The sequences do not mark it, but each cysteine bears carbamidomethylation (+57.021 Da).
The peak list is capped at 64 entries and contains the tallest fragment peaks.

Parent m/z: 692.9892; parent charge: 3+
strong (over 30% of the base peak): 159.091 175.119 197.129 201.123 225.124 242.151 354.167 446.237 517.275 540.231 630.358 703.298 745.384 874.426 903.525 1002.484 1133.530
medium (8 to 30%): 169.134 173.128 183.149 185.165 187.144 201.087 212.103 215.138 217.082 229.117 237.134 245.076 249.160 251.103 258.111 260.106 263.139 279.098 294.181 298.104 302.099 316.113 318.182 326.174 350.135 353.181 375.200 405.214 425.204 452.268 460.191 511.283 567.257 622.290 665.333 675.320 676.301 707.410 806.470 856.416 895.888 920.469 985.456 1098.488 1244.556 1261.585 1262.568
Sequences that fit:
#1 (-17.03)-QLEADYLQMQEDLAAAER, probability 99%
Modifications: cyclisation to pyroglutamate on the N-terminus
Molecular formula: C88H137N23O33S
Precursor error: -0.6 ppm
Backbone bonds with an ion: 15 of 17
Precursor neutral mass: 2075.946 Da
Order not shown by the fragments: Q1-L2, A16-E17
Peak assignments: 175.119 y1, 197.129 a2, 201.087 int. EA, 201.123 int. DL-CO, 217.082 int. ED-CO, 225.124 b2, 229.117 int. DL, 242.151 int. LQ, 245.076 int. ED, 251.103 int. DY-CO, 258.111 int. QE, 260.106 int. QM, 279.098 int. DY, 298.104 int. EAD-H2O, 316.113 int. EAD, 326.174 a3, 350.135 int. ADY, 354.167 b3, 375.200 y3, 405.214 int. YLQ, 425.204 b4, 446.237 y4, 517.275 y5, 540.231 b5, 622.290 y11-H2O++, 630.358 y6, 703.298 b6, 745.384 y7, 856.416 y8-H2O, 874.426 y8, 985.456 y9-NH3, 1002.484 y9, 1133.530 y10, 1244.556 y11-NH3, 1261.585 y11

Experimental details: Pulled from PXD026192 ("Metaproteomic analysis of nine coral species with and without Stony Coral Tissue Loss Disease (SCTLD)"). Experimental condition: organism: Meandrina meandrites; material: coral nubbin (tissue with skeleton). Protein cleavage by trypsin. Spectra were acquired on Orbitrap Fusion Lumos.